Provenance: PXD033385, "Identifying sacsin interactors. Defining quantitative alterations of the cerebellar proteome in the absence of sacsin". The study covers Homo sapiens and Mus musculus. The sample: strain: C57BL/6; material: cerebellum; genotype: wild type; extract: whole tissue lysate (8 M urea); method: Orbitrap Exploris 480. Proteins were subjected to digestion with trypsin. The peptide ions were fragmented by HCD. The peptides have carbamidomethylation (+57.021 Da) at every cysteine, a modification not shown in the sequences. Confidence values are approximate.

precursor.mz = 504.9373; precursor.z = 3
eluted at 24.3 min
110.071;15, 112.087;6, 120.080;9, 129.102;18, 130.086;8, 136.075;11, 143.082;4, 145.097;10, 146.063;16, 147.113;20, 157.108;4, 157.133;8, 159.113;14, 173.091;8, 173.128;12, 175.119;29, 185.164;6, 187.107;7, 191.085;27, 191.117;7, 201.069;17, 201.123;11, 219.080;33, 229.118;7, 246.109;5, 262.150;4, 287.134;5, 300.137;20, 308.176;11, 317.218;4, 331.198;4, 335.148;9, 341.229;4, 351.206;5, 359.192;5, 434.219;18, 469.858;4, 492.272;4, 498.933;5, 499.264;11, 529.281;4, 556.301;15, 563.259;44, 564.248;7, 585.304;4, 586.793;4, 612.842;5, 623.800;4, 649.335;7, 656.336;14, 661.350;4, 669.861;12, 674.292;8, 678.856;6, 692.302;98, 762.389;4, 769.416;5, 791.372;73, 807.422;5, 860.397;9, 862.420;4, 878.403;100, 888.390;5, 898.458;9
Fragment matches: {"175.119": "y1", "308.176": "y4(2+)", "529.281": "y8(2+)", "586.793": "y9(2+)", "341.229": "b3", "585.304": "b5", "656.336": "b6", "769.416": "b7", "898.458": "b8", "157.108": "y1-H2O", "157.133": "a2", "498.933": "p-H2O(3+)", "499.264": "p-NH3(3+)", "110.071": "imm. H", "112.087": "imm. R-NH3", "120.080": "imm. F"}
Candidates:
#1 AIRDEAIEHFRR (confidence 99%)
Molecular formula: C65H105N23O19; Error: -3.7 ppm; Intensity explained: 16%; From protein: Complex I intermediate-associated protein 30, mitochondrial (Ndufaf1, Q9CWX2); Organism: Mus musculus; Residues whose order the peaks leave open: A1-R3, H9-R11